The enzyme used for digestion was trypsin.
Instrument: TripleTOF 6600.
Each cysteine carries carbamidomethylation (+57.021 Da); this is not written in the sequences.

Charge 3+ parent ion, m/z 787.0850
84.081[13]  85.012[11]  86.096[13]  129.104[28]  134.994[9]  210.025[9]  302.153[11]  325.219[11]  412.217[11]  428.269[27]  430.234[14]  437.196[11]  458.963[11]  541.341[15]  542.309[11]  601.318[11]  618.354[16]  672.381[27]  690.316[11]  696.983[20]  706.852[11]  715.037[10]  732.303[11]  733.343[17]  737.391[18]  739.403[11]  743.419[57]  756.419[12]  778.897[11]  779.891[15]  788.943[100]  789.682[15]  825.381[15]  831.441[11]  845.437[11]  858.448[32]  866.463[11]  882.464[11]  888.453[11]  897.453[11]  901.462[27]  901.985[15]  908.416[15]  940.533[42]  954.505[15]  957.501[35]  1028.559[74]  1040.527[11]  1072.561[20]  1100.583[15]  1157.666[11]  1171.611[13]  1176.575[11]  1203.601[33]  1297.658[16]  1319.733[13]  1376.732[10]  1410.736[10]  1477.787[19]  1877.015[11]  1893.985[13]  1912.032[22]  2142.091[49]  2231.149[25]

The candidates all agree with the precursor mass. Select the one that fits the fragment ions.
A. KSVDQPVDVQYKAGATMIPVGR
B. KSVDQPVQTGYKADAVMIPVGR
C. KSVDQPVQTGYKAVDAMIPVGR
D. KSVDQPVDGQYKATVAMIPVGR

Answer: C

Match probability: 0.99
Fragment matches:
mz,ion
84.08,imm(K-NH3)
86.10,imm(L/I)
412.22,b4-H2O
428.27,y4
430.23,b4
541.34,y5
672.38,y6
737.39,b7-NH3
739.40,y14++
743.42,y7
858.45,y8
882.46,b8
957.50,y9
1028.56,y10
1040.53,b10
1072.56,y20++
1203.60,b11
1319.73,y12
1376.73,y13
1477.79,y14
1912.03,y18-H2O
2231.15,y21